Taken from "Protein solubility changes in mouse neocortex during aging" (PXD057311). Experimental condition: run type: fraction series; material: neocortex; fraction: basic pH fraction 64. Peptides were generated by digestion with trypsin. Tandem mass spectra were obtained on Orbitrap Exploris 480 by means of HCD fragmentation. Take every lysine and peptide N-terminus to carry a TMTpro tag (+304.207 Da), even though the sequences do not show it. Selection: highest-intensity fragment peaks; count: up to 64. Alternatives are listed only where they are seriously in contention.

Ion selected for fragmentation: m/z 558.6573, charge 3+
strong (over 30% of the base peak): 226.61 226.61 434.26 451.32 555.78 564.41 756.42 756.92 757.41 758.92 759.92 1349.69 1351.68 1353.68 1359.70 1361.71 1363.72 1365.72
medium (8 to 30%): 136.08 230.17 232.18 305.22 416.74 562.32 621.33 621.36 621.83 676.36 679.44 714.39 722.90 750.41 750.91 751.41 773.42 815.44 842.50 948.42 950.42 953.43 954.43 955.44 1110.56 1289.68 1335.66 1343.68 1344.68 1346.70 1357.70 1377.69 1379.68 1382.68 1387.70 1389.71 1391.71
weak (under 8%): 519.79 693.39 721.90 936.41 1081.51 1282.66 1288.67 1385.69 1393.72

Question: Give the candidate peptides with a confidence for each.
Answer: {"EQNRYDLK": 0.99}

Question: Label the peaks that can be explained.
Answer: imm(Y) = 136.08, intact tag = 305.22, b4^2 = 416.74, b1 = 434.26, y1 = 451.32, b6^2 = 555.78, b2 = 562.32, y2 = 564.41, b3 = 676.36, y3 = 679.44, b4-NH3 = 815.44, y4 = 842.50, b6 = 1110.56

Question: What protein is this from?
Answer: Gamma-adducin (Add3, Q9QYB5), residues 510 to 517.